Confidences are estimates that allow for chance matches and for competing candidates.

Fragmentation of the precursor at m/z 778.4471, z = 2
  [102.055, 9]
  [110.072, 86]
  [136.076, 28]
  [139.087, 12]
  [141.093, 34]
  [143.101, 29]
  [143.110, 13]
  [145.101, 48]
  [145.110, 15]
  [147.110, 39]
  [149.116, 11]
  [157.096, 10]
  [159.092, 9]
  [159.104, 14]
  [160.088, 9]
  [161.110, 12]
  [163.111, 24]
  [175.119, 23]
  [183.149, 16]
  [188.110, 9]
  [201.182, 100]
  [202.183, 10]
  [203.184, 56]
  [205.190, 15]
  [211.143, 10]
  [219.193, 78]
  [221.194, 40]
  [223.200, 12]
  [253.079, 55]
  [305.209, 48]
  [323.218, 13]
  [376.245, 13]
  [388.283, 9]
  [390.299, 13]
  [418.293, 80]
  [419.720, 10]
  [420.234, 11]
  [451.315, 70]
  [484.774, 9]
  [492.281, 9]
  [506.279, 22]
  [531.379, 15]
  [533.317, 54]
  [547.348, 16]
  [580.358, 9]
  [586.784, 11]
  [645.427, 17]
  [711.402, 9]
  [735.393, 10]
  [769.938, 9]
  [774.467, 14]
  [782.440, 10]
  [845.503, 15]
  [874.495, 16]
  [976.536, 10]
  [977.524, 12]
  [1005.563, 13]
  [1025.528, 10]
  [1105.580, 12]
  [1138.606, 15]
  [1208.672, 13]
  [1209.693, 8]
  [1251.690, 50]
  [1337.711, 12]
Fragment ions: 451.315 = y1 | 580.358 = y2 | 711.402 = y3 | 782.440 = y4 | 1025.528 = y6 | 1138.606 = y7 | 418.293 = b1 | 531.379 = b2 | 645.427 = b3 | 774.467 = b4 | 845.503 = b5 | 976.536 = b6 | 1105.580 = b7 | 390.299 = a1 | 769.938 = parent-NH3²⁺ | 102.055 = imm E
Rank 1: [iTRAQ8plex]-LLNEAMEK[iTRAQ8plex]
Estimated confidence: 0.99
Modifications: an iTRAQ 8-plex tag on the N-terminus and an iTRAQ 8-plex tag on K8
Molecular formula: C54[13C]14H118N16[15N]2O20S
Calculated mass: 1554.8901 Da
Bonds covered: 7 of 7
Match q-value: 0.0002
Source protein: Putative glyoxalase domain-containing protein 4 (C7M84_013300, A0A423SW97)
Organism: Penaeus vannamei

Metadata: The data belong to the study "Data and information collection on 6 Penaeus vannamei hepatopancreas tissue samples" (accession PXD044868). The sample was sourced from Penaeus vannamei. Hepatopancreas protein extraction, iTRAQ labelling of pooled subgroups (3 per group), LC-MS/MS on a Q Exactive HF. Conditions of this sample: material: hepatopancreas; treatment: white spot syndrome virus infection; time: 12 h post infection. Enzymatic digestion was performed using trypsin. MS instrument: Q Exactive HF.